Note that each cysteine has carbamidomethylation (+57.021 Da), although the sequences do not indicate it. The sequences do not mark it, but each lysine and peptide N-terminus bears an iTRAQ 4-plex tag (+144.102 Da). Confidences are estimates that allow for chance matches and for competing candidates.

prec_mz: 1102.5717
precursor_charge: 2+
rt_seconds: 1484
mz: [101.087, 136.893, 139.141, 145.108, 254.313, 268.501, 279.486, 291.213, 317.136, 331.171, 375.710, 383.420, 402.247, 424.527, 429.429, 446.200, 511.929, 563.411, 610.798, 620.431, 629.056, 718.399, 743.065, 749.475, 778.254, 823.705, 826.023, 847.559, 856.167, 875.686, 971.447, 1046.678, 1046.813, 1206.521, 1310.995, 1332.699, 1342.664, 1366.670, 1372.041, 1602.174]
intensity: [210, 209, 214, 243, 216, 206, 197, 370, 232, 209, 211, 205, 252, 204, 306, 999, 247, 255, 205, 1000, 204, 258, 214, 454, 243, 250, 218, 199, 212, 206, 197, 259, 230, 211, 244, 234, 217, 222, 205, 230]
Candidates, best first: {"ADDKETCFAEEGKK": "confident"}
Modified residues: only the fixed ones; Theoretical neutral mass: 2203.1278 Da; Precursor error: +0.5 ppm; Intensity explained: 35%; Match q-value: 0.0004; Taxon: Homo sapiens; Neutral mass: 2203.129 Da
Fragment annotation: 145.108 [tag ion] | 291.213 [y1] | 331.171 [b2] | 446.200 [b3] | 563.411 [y2] | 620.431 [y3] | 718.399 [b4] | 749.475 [y4]

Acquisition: The sample was obtained from Homo sapiens. For digestion, trypsin was used. MS instrument: LTQ Orbitrap | fragmentation: HCD.